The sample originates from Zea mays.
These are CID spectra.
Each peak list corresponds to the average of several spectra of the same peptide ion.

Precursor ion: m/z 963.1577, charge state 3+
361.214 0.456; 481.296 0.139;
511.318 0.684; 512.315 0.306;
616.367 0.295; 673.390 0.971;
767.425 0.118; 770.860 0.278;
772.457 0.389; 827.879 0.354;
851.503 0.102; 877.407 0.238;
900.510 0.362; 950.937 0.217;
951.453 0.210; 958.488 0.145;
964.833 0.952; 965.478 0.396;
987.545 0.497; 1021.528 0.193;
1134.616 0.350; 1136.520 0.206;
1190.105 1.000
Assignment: VGDLHESVQDAQLFDVFSQVGGVVSVR
How sure: very likely, 90%
Modifications: none
Chemical formula: C127H199N35O42
Monoisotopic mass: 2886.4512 Da
Share of listed intensity explained: 51%
Backbone bonds with an ion: 8 of 26
Identified fragments: 361.214 [y3]; 616.367 [y6]; 673.390 [y7]; 772.457 [y8]; 827.879 [b15^2+]; 877.407 [b16^2+]; 900.510 [y9]; 950.937 [b17^2+]; 951.453 [b17^2+ iso1]; 987.545 [y10]; 1134.616 [y11]; 1136.520 [b21^2+]